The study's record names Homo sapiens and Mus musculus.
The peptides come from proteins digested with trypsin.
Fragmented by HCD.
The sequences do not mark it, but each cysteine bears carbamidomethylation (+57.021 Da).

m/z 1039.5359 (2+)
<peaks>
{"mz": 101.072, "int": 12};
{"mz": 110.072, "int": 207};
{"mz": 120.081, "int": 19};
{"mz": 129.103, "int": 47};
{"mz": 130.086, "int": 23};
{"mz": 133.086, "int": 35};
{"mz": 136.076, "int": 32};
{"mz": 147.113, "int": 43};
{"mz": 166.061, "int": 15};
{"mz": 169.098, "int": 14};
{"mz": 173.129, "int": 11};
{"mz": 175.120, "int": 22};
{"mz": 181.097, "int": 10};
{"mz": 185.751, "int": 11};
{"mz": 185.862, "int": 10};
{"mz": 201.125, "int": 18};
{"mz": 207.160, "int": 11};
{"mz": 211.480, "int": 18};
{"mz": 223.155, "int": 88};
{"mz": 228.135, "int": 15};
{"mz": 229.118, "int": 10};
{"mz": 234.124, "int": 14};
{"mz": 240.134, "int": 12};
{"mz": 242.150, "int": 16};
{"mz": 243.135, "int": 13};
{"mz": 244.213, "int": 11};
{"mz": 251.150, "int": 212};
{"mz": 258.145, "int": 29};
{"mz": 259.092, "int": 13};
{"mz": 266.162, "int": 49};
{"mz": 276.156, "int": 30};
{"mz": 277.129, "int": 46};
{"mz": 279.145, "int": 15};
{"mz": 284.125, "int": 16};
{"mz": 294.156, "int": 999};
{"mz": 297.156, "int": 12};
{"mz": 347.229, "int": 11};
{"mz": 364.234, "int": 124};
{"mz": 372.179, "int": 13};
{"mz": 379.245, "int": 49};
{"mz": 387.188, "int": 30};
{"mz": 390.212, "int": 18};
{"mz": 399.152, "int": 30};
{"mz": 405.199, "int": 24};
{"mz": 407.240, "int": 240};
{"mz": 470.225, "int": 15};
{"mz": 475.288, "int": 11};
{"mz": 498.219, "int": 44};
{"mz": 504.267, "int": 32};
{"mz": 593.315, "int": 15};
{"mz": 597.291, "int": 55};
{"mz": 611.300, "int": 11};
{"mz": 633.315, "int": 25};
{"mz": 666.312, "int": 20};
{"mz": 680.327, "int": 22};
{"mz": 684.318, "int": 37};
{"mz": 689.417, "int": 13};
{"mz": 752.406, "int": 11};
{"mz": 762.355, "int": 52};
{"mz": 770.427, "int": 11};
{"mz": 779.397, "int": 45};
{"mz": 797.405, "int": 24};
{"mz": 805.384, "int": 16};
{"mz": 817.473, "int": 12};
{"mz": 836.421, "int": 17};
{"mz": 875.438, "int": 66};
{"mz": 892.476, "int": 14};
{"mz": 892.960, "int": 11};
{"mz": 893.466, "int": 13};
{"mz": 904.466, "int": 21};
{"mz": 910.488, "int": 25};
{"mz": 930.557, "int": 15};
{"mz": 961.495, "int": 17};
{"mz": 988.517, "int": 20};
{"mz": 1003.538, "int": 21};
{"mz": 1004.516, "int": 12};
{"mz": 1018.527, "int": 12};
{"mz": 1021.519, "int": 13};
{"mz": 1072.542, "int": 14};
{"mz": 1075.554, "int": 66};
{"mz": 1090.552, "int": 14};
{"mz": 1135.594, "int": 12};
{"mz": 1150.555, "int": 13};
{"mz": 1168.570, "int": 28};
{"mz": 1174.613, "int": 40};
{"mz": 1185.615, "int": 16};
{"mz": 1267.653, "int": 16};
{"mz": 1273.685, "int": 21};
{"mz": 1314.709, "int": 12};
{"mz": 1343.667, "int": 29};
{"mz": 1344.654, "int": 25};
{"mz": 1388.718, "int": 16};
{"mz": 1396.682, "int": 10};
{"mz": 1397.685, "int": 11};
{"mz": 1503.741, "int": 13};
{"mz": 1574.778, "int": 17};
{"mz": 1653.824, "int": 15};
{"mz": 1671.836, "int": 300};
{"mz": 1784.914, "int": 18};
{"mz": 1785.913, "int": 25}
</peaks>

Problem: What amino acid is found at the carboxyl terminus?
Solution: Lysine, i.e. K.

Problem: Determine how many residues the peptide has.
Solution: Length: 18 residues.

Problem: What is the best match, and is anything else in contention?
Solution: (carb)-LHLPADDVVSIIEEVEEK 85%

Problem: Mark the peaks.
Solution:
294.156 → b2+
1671.836 → y15+
407.240 → b3+
251.150 → HL internal
110.072 → imm. H
223.155 → HL-CO internal
1075.554 → y9+
875.438 → y7+
597.291 → PADDVV internal
762.355 → y6+
379.245 → a3+
266.162 → a2+
129.103 → a1+
498.219 → PADDV internal
147.113 → y1+
1174.613 → y10+
504.267 → y4+
399.152 → PADD internal
276.156 → y2+
387.188 → y3-H2O+
258.145 → y2-H2O+
633.315 → y5+
1785.913 → y16+ isotope
405.199 → y3+
130.086 → y1-NH3+
1273.685 → y11+
988.517 → y8+
1784.914 → y16+
201.125 → SI internal
836.421 → y15++
961.495 → y17++
1388.718 → y12+
805.384 → b7+
1185.615 → b11-H2O+
284.125 → PAD internal
1653.824 → y15-H2O+
593.315 → b11-H2O++
169.098 → PA internal
1072.542 → b10-H2O+
1090.552 → b10+
259.092 → EE internal
372.179 → IEE internal
1503.741 → y13+
893.466 → y16++ isotope
243.135 → IE internal
173.129 → SI-CO internal
892.960 → y16++
229.118 → EV internal

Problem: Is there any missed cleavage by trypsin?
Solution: It has none.

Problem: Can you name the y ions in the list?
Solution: y1, y2, y3, y4, y5, y6, y7, y8, y9, y10, y11, y12, y13, y15, y16 and y17.